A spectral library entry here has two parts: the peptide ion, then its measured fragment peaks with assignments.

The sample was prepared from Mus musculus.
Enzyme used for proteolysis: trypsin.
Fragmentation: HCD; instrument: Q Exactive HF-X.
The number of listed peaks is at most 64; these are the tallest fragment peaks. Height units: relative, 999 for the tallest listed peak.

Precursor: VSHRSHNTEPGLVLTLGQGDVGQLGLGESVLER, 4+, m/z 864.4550
244.17 26
254.15 26
261.16 38
276.13 28
285.16 33 int(VGQ)
299.17 49 int(LGQ)
304.16 70 y(2)
341.11 41
358.14 77 int(GQGD)
367.23 50 int(PGLV)
385.24 50 int(LTLG)
399.23 32
417.25 105 y(3)
457.20 28
470.21 27
471.22 42
472.21 26
484.32 31
516.32 75 y(4)
524.75 122 b(9)++
574.32 43
586.33 70
592.32 31 y(11)-NH3++
601.79 66 b(11)++
603.35 193 y(5)
644.33 100
651.83 105
658.33 211 b(12)++
707.86 303 b(13)++
735.76 428
736.09 679
789.41 759 y(7)
805.92 238 b(15)-H2O++
902.49 205 y(8)
925.46 147
959.51 999 y(9)
964.51 113 y(19)++
1048.49 241 b(9)
1050.03 356 b(20)++
1072.60 287 y(10)
1100.06 105
1128.08 105 b(22)++
1192.12 222 b(23)++
1215.62 180
1257.68 290 y(12)
1277.66 132
1302.66 220
1303.64 68
1315.64 41 b(12)
1356.75 33 y(13)
1371.70 62
1414.71 42 b(13)
1527.79 42 b(14)
1528.82 64
1529.79 44
Probability: 99%

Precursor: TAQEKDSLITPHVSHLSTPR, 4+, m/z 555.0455
155.08 172 b(2)-H2O
166.06 163
173.09 272 b(2)
173.13 186
175.12 571 y(1)
187.14 189 int(IT-CO)
209.14 210 int(HV-CO)
215.14 265 int(IT)
235.12 707 int(PH)
237.14 213 int(HV)
244.17 348
251.15 218 int(HL)
306.20 170
327.67 194
334.19 130 int(PHV)
362.74 150
377.54 237 y(10)+++
442.23 143
455.75 174
460.25 632 y(4)
485.28 149
492.25 135
517.28 779 y(9)++
565.81 999 y(10)++
616.33 318 y(11)++
647.32 157
673.35 134
676.36 194
710.40 232 y(6)
742.33 163 b(7)-H2O
747.39 237
760.35 312 b(7)
797.43 899 y(7)
855.42 198 b(8)-H2O
858.47 258
873.43 476 b(8)
874.42 200
896.50 529 y(8)
910.47 316
911.46 153
919.47 85
971.54 96
986.51 135 b(9)
1011.50 69
1013.52 203 b(19)-NH3++
1014.51 80
1033.56 184 y(9)
1130.60 131 y(10)
1231.63 49
2034.67 37
Probability: 99%